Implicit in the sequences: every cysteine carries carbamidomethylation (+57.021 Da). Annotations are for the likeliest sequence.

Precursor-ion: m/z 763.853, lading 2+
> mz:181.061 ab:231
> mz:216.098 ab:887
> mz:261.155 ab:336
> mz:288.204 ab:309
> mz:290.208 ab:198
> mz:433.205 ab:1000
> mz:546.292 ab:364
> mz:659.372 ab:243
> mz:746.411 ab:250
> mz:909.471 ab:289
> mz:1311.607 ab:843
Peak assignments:
261.155	y2
433.205	y4
546.292	y5
659.372	y6
746.411	y7
909.471	y8
1311.607	y12
216.098	b2
Hits:
1. SQGTDEYSLIGDNK - confident
Theoretical neutral mass: 1525.6896 Da
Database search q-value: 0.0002
Neutral mass: 1525.691 Da
Order not shown by the fragments: S1-Q2, G3-E6, G11-D12, N13-K14

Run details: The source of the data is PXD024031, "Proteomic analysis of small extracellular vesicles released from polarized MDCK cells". Organism of origin: Canis lupus familiaris. Experimental condition: strain: MDCK; material: small extracellular vesicles (100,000 g pellet) from conditioned medium; medium: culture medium without fetal bovine serum. The digestion used trypsin. MS instrument: Q Exactive.